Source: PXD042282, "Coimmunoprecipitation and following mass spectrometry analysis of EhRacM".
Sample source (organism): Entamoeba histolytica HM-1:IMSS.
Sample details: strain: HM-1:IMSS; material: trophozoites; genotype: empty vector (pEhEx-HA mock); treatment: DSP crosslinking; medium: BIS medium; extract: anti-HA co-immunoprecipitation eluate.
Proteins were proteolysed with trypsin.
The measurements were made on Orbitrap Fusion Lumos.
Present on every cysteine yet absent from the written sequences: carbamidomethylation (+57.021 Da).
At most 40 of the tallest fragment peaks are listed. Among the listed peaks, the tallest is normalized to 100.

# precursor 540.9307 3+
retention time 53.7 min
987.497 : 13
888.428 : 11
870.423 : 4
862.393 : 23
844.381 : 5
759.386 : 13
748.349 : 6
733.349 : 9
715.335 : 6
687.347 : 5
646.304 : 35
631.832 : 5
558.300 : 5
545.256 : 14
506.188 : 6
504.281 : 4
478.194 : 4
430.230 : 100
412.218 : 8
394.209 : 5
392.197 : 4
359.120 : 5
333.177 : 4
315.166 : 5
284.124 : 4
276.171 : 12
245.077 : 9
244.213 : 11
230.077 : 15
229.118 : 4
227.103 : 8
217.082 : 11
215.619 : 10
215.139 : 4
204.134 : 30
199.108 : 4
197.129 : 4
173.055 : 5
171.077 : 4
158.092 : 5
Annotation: y4 = 430.230; y6 = 646.304; y2 = 204.134; b8 = 862.393; b3 = 230.077; y5 = 545.256; y7 = 759.386; y9 = 987.497; internal-FK = 276.171; internal-TD = 217.082; y8 = 888.428; y4^2+ = 215.619; internal-DE = 245.077; b7 = 733.349; internal-PE = 227.103; y4-H2O = 412.218; b5 = 506.188; b7-H2O = 715.335; internal-GD = 173.055; y12-H2O^2+ = 687.347; y11^2+ = 631.832; y3-H2O = 315.166; y10^2+ = 558.300; b4 = 359.120; b8-H2O = 844.381; y3 = 333.177; internal-EFKV = 504.281; internal-IT = 215.139; y8-H2O = 870.423; internal-PEG = 284.124; internal-VE = 229.118; internal-PE-CO = 199.108; a5 = 478.194; internal-IT-H2O = 197.129
Best match: GGDEFKVEITDPEGK
Probability correct: 0.99
Not ruled out: none close
Chemical formula: C70H109N17O27
Monoisotopic mass: 1619.7679 Da
Share of listed intensity explained: 92%
Cleavages seen: 11 of 14
Protein match: Filamin 2, putative (EHI_104630, C4LZ72)
Position in protein: 492-506
Protein's organism: Entamoeba histolytica
Stretches of unproven order: G1-D3, G14-K15